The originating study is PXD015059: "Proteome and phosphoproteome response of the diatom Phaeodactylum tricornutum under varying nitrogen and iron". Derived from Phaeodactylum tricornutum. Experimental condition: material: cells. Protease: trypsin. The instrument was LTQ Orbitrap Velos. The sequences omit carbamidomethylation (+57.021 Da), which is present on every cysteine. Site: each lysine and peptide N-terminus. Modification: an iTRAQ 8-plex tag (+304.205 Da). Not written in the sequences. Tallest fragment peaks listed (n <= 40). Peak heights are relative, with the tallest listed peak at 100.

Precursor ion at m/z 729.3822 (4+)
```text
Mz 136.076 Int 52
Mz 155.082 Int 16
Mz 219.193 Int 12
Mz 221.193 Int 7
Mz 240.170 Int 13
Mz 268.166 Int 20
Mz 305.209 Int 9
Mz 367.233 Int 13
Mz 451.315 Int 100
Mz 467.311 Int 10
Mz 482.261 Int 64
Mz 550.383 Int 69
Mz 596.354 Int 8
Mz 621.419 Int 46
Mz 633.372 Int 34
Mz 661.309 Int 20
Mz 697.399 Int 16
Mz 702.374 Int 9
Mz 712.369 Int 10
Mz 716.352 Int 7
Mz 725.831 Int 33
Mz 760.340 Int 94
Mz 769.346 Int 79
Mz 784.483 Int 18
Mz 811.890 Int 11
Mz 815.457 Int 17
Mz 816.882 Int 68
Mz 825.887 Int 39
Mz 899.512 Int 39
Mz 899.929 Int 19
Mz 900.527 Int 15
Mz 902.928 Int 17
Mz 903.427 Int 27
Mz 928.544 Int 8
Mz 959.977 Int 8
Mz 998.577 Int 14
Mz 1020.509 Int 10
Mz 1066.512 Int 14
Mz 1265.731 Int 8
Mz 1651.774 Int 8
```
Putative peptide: GFM(ox)HLDNGQESIPGLVDYAVK, 90%
Elemental formula: C116[13C]14H204N32[15N]2O39S | Theoretical neutral mass: 2913.5156 Da | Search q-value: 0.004 | Stretches of unproven order: G1-I12, P13-L15
Peak identities:
```text
Mz 136.076 Int 52 imm. Y
Mz 155.082 Int 16 int. PG
Mz 219.193 Int 12 ?
Mz 221.193 Int 7 ?
Mz 240.170 Int 13 ?
Mz 268.166 Int 20 int. IPG
Mz 305.209 Int 9 whole tag
Mz 367.233 Int 13 int. PGLV
Mz 451.315 Int 100 y1
Mz 467.311 Int 10 ?
Mz 482.261 Int 64 int. PGLVD
Mz 550.383 Int 69 y2
Mz 596.354 Int 8 ?
Mz 621.419 Int 46 y3
Mz 633.372 Int 34 y9++
Mz 661.309 Int 20 ?
Mz 697.399 Int 16 ?
Mz 702.374 Int 9 ?
Mz 712.369 Int 10 ?
Mz 716.352 Int 7 ?
Mz 725.831 Int 33 ?
Mz 760.340 Int 94 b11-NH3++
Mz 769.346 Int 79 ?
Mz 784.483 Int 18 y4
Mz 811.890 Int 11 ?
Mz 815.457 Int 17 ?
Mz 816.882 Int 68 b12-NH3++
Mz 825.887 Int 39 ?
Mz 899.512 Int 39 y5
Mz 899.929 Int 19 ?
Mz 900.527 Int 15 ?
Mz 902.928 Int 17 ?
Mz 903.427 Int 27 ?
Mz 928.544 Int 8 ?
Mz 959.977 Int 8 ?
Mz 998.577 Int 14 y6
Mz 1020.509 Int 10 ?
Mz 1066.512 Int 14 ?
Mz 1265.731 Int 8 y9
Mz 1651.774 Int 8 ?
```